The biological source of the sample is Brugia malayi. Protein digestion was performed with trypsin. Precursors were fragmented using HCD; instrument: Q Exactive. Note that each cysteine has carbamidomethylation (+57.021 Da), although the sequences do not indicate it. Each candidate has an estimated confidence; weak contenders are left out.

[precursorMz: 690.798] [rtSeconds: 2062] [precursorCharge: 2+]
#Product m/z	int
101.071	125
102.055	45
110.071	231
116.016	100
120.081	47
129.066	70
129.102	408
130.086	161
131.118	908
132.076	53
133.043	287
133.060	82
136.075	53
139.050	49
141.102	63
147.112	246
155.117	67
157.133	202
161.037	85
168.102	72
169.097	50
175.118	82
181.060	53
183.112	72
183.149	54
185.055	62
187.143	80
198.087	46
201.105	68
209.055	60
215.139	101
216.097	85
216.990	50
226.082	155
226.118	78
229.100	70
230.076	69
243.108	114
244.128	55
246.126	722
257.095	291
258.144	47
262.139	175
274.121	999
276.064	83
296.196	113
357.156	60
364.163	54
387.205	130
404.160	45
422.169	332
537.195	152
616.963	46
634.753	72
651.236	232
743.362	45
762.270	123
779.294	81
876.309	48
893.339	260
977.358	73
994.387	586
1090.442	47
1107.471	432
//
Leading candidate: LCITNQNDCDK
Assignment confidence: 0.99
Chemical formula: C53H89N17O22S2
Explained intensity: 63%
Backbone bonds with an ion: 9 of 10
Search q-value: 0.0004
Protein match: EGF-like domain containing protein (Bma-mup-4, A0A4E9F8X6)
Taxon: Brugia malayi
Observed mass: 1379.581 Da
Marked peaks:
101.071 immonium Q
129.102 y1-H2O
130.086 y1-NH3
133.043 immonium C(cam)
147.112 y1
187.143 int(IT-CO)
198.087 int(TN-H2O)
215.139 int(IT)
216.097 int(TN)
230.076 int(ND)
243.108 int(NQ)
244.128 y2-H2O
246.126 a2
262.139 y2
274.121 b2
276.064 int(DC)
387.205 b3
404.160 y3-H2O
422.169 y3
537.195 y4
651.236 y5
762.270 y6-NH3
779.294 y6
876.309 y7-NH3
893.339 y7
977.358 y8-NH3
994.387 y8
1090.442 y9-NH3
1107.471 y9